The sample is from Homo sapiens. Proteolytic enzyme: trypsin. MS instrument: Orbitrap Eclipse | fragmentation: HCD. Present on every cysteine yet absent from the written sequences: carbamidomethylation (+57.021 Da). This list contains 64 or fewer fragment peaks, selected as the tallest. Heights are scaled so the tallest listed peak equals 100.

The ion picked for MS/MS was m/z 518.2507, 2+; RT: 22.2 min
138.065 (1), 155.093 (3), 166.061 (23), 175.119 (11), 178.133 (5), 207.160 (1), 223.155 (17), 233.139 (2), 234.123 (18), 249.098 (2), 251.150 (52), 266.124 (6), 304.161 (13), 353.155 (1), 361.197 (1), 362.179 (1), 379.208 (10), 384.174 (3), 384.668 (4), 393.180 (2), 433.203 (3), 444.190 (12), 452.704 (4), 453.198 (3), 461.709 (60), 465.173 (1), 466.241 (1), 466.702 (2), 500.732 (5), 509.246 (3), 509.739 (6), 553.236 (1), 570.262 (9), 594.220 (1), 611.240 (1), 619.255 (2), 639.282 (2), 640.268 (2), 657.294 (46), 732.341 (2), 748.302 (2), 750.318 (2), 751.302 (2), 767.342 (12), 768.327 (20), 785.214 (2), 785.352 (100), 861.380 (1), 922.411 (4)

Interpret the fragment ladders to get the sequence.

In neutral form, the 2+ precursor at m/z 518.2507 has a mass of 1034.487 Da.

y-ion series, C-terminus onward, starting at 19.018 (water plus a proton):
y1 175.119: +156.101 = R
y2 304.161: +129.042 = E
y3 433.203: +129.042 = E
y4 570.262: +137.059 = H
y5 657.294: +87.032 = S
y6 785.352: +128.058 = Q
y7 922.411: +137.059 = H
From the final y ion to the full peptide (MH+): 113.08 = L/I

b ladder, read from the N-terminal end, beginning with a proton (1.007):
b2 251.150: +250.143 = a mass that would fit H + L/I
b3 379.208: +128.058 = Q
b4 466.241: +87.033 = S
b6 732.341: +266.100 = a mass that would fit E + H
b7 861.380: +129.039 = E
Subtract the last b ion from the whole peptide (MH+, less water): 156.10 = R

Peptide match LHQSHEER; calc. mass 1034.489 Da. The masses do not tell L from I, so that choice is not read from the ladders.

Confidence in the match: 99%
Ions assigned:
ion	m/z
y1	175.119
a2	223.155
b2-18	233.139
b2	251.150
internal HQ	266.124
y2	304.161
internal HQS	353.155
b3-18	361.197
b3-17	362.179
b3	379.208
y6-18^2	384.174
y6-17^2	384.668
y6^2	393.180
y3	433.203
y7-18^2	452.704
y7-17^2	453.198
y7^2	461.709
b4	466.241
prec-18^2	509.246
prec-17^2	509.739
y4-17	553.236
y4	570.262
y5-18	639.282
y5-17	640.268
y5	657.294
b6	732.341
y6-18	767.342
y6-17	768.327
y6	785.352
b7	861.380
y7	922.411